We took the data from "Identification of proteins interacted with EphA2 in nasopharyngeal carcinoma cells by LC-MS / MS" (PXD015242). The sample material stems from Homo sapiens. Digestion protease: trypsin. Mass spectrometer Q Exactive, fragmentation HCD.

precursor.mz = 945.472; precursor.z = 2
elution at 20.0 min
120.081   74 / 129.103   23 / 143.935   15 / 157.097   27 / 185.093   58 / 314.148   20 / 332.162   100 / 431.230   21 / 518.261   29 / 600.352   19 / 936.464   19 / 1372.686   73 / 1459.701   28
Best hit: SPFVSPWDKKEEANQK
How sure: 0.90
PTMs: none
Formula: C85H128N22O27
Calculated mass: 1888.9319 Da
Matched intensity: 88%
Backbone bonds with an ion: 4 of 15
Species: Homo sapiens
Order not fixed by the main ion series: S1-P2, P6-K16
Peak labels:
120.08  F immonium
129.10  y1-H2O+
157.10  a2+
185.09  b2+
314.15  b3-H2O+
332.16  b3+
431.23  b4+
518.26  b5+
936.46  precursor-H2O++
1372.69  y11+